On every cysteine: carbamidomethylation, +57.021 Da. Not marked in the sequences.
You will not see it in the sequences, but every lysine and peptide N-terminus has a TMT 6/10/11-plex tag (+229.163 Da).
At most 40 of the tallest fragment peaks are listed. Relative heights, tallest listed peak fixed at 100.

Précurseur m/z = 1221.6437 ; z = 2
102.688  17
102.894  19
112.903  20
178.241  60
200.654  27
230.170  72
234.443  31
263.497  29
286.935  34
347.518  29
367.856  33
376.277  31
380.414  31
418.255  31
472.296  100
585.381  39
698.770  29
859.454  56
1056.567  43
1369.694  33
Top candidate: LEICNLTPDTLTSESYK (fairly confident)
Modified residues: only the fixed ones; Theoretical neutral mass: 2441.2765 Da; Precursor mass error: -1.5 ppm; Matched intensity: 49%; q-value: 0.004; Protein match: Calpain-2 catalytic subunit (CAPN2, A0ABI7WJN4); Residues: 338-354; Organism: Felis catus; Measured neutral mass: 2441.273 Da; Stretches of unproven order: L1-E2, C4-N5, L6-T7, P8-T10, L11-Y16
Annotated peaks: 230.17 (intact tag) | 376.28 (y1) | 472.30 (b2) | 585.38 (b3) | 859.45 (b5) | 1056.57 (y7) | 1369.69 (y10)

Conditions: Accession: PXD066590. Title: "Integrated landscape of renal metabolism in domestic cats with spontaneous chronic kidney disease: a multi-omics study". Species sampled: Felis catus. Experimental condition: material: kidney cortex. Protein digestion was performed with trypsin. Acquired on Orbitrap Fusion Lumos.